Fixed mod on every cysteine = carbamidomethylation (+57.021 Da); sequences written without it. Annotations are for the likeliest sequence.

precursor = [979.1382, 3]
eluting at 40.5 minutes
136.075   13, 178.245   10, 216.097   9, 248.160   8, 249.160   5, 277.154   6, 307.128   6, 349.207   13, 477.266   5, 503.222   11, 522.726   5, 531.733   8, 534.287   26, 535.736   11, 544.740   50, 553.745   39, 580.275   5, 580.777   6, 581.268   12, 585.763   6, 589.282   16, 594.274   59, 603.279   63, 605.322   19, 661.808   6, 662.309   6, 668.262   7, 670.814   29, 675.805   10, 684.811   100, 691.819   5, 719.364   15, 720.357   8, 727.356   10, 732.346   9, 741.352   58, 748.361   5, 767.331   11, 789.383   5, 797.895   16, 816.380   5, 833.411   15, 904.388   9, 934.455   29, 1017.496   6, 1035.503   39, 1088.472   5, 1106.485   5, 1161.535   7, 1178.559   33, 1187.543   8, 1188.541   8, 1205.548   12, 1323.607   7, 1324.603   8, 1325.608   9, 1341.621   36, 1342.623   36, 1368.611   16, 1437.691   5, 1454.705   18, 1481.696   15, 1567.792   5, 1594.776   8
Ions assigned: {"248.160": "y(2) +TK", "349.207": "y(3) +T", "477.266": "y(4) +Q", "534.287": "y(5) +G", "605.322": "y(6) +A", "719.364": "y(7) +N", "833.411": "y(8) +N", "934.455": "y(9) +T", "1035.503": "y(10) +T", "1178.559": "y(11) +E(+14.02)", "1341.621": "y(12) +Y", "1454.705": "y(13) +I", "1567.792": "y(14) +L", "216.097": "b(2) +NT", "668.262": "b(6)", "767.331": "b(7) +V", "904.388": "b(8) +H", "503.222": "b(9)++ +T", "1106.485": "b(10) +T", "553.745": "b(10)++", "1205.548": "b(11) +V", "603.279": "b(11)++", "1368.611": "b(12) +Y", "684.811": "b(12)++", "1481.696": "b(13) +L", "741.352": "b(13)++", "1594.776": "b(14) +I", "797.895": "b(14)++", "816.380": "y(8)-NH3", "1017.496": "y(10)-H2O", "1161.535": "y(11)-NH3", "580.777": "y(11)-H2O++", "581.268": "y(11)-NH3++", "1323.607": "y(12)-H2O", "1324.603": "y(12)-NH3", "662.309": "y(12)-H2O++", "1437.691": "y(13)-NH3", "1088.472": "b(10)-H2O", "544.740": "b(10)-H2O++", "1187.543": "b(11)-H2O", "594.274": "b(11)-H2O++", "675.805": "b(12)-H2O++", "732.346": "b(13)-H2O++", "789.383": "b(14)-NH3++", "249.160": "internal YL-CO", "277.154": "internal YL", "307.128": "internal YE(+14.02)", "136.075": "Imm-Y", "1188.541": "b(11)-H2O isotope", "1325.608": "y(12)-NH3 isotope", "1342.623": "y(12) isotope"}
Plausible peptides:
1) NTADHEVHTTVYLIYE(+14.02)TTNNAGQTTK, probable, 90%
Error: -2.3 ppm
Intensity explained: 88%
Cleavages seen: 20 of 25
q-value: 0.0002
Precursor neutral mass: 2934.393 Da

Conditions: The sample is from Prevotella intermedia ATCC 25611 = DSM 20706. Conditions of this sample: strain: ATCC 25611; medium: brain-heart infusion and tryptic soy broth with hemin, vitamin K and cysteine; time: 24 h growth. Digested with trypsin. MS/MS on Orbitrap Fusion Lumos, fragmentation by HCD.